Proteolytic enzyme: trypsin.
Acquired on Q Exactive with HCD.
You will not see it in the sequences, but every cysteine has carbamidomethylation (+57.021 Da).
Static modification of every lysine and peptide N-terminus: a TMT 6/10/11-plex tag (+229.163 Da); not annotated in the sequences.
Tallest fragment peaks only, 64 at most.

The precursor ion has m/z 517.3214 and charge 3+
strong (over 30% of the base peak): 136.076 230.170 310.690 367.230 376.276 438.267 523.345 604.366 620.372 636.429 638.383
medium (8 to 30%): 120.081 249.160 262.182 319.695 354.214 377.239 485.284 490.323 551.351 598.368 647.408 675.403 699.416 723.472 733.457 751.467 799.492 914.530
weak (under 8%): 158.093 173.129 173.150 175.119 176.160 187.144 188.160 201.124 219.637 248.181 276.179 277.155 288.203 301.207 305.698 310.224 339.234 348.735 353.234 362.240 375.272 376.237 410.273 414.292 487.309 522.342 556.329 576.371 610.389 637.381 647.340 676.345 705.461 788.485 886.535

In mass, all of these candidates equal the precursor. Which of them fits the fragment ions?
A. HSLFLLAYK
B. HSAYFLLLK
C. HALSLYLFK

C
b and y ions with a match: 4 for A, 2 for B and 14 for C.

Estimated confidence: confident, 99%
Matched peaks:
* 120.081 = immonium F
* 136.076 = immonium Y
* 173.129 = int LS-CO
* 201.124 = int LS
* 219.637 = b2++
* 230.170 = tag ion
* 249.160 = int LY-CO
* 276.179 = b3++
* 277.155 = int LY
* 310.690 = b4-H2O++
* 319.695 = b4++
* 339.234 = a1+
* 367.230 = b1+
* 376.237 = b5++
* 376.276 = y1+
* 410.273 = a2+
* 438.267 = b2+
* 523.345 = y2+
* 551.351 = b3+
* 610.389 = a4+
* 620.372 = b4-H2O+
* 636.429 = y3+
* 638.383 = b4+
* 723.472 = a5+
* 733.457 = b5-H2O+
* 751.467 = b5+
* 799.492 = y4+
* 886.535 = a6+
* 914.530 = b6+